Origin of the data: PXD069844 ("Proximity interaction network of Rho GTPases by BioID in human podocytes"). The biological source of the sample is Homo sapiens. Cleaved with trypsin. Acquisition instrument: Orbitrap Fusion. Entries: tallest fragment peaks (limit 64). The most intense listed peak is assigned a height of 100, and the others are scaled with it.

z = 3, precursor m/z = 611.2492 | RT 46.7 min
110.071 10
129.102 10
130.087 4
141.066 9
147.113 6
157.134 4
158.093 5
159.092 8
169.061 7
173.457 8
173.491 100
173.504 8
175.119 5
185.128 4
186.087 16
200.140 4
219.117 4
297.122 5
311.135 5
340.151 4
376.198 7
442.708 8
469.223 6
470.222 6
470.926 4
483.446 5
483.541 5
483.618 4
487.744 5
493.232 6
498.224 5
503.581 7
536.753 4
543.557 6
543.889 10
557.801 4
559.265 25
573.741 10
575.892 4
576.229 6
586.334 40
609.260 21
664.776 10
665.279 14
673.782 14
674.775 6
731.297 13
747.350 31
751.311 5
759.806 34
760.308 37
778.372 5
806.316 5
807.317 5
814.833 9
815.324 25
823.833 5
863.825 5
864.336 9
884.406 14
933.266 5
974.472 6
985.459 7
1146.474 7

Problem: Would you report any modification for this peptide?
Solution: Yes (carboxymethylation on C8 and carboxymethylation on C11).

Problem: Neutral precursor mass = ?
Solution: Using (m/z − 1.00728) × 3, the mass is 1830.726 Da.

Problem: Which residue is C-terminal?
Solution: Arginine [R].

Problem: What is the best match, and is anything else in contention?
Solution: ANQGDEAC(+58.01)THC(+58.01)PINSR
Conf.: near certain, 99%

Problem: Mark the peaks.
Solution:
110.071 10 H immonium
129.102 10 ?
130.087 4 ?
141.066 9 ?
147.113 6 ?
157.134 4 ?
158.093 5 a2
159.092 8 ?
169.061 7 b2-NH3
173.457 8 ?
173.491 100 ?
173.504 8 ?
175.119 5 y1
185.128 4 ?
186.087 16 b2
200.140 4 ?
219.117 4 ?
297.122 5 b3-NH3
311.135 5 ?
340.151 4 ?
376.198 7 y3
442.708 8 y7^2+
469.223 6 ?
470.222 6 ?
470.926 4 ?
483.446 5 ?
483.541 5 ?
483.618 4 ?
487.744 5 ?
493.232 6 y8^2+
498.224 5 ?
503.581 7 ?
536.753 4 ?
543.557 6 ?
543.889 10 ?
557.801 4 ?
559.265 25 ?
573.741 10 y9^2+
575.892 4 ?
576.229 6 ?
586.334 40 y5
609.260 21 y10^2+
664.776 10 y11-H2O^2+
665.279 14 y11-H2O^2+ isotope
673.782 14 y11^2+
674.775 6 ?
731.297 13 y12^2+
747.350 31 y6
751.311 5 ?
759.806 34 y13^2+
760.308 37 y13^2+ isotope
778.372 5 ?
806.316 5 ?
807.317 5 ?
814.833 9 y14-H2O^2+
815.324 25 y14-NH3^2+
823.833 5 y14^2+
863.825 5 ?
864.336 9 ?
884.406 14 y7
933.266 5 ?
974.472 6 ?
985.459 7 y8
1146.474 7 y9

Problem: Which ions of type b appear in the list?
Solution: b2.